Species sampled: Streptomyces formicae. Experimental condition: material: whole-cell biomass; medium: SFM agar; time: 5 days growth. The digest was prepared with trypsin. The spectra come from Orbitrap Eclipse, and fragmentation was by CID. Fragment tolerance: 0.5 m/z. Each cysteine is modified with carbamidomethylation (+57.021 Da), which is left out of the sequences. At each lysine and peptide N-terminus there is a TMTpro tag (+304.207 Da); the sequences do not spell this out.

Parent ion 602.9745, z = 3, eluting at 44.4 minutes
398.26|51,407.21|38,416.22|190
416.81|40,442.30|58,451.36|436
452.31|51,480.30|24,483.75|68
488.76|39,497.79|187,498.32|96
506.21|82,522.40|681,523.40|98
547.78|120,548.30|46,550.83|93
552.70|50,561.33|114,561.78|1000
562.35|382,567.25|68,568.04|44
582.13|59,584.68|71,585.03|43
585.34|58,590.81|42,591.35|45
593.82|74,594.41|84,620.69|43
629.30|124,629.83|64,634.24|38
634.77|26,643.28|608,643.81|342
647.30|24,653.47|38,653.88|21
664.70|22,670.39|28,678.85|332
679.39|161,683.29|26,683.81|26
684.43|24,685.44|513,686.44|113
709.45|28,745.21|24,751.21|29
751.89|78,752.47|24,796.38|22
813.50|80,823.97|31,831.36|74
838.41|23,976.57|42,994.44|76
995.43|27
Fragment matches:
- y1, 451.36
- y2, 522.40
- y3, 685.44
- y4, 813.50
- y5, 976.57
- b1, 442.30
- b5, 831.36
- b5^2+, 416.22
- b6, 994.44
- b6^2+, 497.79
- b7^2+, 561.78
- b8^2+, 643.28
- b9^2+, 678.85
- y1 isotope, 452.31
- y2 isotope, 523.40
- y3 isotope, 686.44
- b6 isotope, 995.43
Match: HGCGDYQYAK (near certain)
Modified residues: only the fixed ones | Calculated mass: 1805.9016 Da | Explained intensity: 60% | Backbone bonds with an ion: 6 of 9 | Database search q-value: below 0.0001 | From protein: Putative secreted protein (KY5_2628, A0A291Q807) | Protein's organism: Streptomyces formicae | Residues whose order the peaks leave open: G2-D5